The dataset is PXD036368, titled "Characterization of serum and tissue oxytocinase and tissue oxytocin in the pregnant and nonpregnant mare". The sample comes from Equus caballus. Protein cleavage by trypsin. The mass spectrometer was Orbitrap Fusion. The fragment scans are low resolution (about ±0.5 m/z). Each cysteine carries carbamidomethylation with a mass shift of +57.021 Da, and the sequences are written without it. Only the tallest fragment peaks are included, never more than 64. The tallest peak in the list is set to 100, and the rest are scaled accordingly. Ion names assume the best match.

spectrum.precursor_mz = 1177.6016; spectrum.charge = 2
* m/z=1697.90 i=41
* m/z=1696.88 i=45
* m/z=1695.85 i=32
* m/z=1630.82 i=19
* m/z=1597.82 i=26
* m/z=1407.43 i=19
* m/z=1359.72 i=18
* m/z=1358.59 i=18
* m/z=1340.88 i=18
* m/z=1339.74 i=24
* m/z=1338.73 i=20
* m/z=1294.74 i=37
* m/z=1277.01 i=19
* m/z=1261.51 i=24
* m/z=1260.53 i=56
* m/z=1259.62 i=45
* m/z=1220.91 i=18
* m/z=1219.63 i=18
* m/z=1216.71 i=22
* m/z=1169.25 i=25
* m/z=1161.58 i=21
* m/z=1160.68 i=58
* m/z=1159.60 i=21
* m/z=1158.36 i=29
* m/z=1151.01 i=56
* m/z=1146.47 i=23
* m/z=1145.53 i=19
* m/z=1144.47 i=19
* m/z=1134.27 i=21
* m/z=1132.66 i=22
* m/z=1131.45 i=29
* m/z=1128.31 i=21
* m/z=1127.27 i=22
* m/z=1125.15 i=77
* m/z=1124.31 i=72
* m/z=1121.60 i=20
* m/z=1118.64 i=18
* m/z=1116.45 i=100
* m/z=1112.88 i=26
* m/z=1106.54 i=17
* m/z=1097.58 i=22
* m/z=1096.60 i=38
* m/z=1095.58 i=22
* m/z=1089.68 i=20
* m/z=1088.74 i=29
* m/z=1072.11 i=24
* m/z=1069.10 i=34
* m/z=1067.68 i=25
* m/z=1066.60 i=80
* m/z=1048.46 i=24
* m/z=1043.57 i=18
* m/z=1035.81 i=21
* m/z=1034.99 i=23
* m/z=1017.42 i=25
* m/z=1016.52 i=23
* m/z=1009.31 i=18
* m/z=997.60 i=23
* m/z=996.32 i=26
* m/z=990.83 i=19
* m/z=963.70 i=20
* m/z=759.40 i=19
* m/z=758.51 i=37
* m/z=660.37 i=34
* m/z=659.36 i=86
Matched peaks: y_7 659.36, y_7 iso1 660.37, y_8 758.51, y_8 iso1 759.40, y_10 1016.52, b_10 1095.58, y_20²⁺ 1106.54, y_11 1145.53, y_12 1259.62, b_12 1338.73, y_13 1358.59, y_13 iso1 1359.72, b_15 1695.85
Call: AAVLALWDK(+27.99)VNEEEVGGEALGR
ID confidence: low
Other candidates: none found